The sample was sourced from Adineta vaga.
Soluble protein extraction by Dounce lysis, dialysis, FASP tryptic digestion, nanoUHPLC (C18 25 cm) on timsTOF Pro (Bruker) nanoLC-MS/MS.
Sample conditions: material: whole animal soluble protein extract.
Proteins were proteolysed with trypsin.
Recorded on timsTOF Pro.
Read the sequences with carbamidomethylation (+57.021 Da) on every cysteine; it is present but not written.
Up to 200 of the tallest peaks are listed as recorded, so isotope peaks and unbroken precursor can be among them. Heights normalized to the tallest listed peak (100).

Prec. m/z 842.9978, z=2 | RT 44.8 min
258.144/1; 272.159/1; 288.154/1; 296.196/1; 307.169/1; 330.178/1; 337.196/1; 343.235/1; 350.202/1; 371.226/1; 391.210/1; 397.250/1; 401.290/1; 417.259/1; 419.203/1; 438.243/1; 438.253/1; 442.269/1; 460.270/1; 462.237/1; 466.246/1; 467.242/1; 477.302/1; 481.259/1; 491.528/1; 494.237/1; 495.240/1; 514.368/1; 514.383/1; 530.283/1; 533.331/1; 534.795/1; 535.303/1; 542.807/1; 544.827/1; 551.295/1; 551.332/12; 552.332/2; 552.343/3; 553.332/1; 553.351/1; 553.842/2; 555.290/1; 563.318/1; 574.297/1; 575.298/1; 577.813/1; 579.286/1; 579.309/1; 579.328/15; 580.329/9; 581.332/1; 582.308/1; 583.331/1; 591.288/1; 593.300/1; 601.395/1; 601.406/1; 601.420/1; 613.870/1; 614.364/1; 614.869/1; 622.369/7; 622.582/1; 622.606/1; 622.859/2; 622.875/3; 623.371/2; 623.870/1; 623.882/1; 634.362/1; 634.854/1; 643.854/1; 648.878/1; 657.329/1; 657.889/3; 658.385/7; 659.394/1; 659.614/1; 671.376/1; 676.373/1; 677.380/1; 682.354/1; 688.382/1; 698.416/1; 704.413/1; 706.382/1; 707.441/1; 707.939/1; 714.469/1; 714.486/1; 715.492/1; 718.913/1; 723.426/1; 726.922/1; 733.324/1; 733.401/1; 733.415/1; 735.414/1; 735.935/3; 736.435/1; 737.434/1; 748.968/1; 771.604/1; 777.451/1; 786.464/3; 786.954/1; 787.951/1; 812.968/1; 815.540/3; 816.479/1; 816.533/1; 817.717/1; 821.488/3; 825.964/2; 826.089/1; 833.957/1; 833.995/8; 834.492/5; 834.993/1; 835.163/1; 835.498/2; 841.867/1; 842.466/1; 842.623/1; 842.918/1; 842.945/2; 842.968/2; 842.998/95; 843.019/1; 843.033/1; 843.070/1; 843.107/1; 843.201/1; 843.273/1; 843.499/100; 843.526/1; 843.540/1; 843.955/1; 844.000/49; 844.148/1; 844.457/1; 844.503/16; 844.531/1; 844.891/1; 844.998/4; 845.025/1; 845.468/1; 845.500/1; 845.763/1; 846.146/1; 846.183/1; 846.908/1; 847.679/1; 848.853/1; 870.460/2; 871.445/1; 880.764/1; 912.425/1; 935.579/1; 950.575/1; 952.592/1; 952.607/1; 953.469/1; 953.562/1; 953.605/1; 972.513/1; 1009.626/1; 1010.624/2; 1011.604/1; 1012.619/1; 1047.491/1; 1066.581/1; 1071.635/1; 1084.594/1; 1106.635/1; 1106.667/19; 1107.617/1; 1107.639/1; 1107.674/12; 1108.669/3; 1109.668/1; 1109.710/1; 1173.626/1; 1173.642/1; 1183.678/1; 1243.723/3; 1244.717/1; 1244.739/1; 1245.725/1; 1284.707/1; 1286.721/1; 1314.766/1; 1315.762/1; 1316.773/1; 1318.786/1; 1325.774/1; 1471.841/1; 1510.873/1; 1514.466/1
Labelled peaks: none made
Best hit: not identified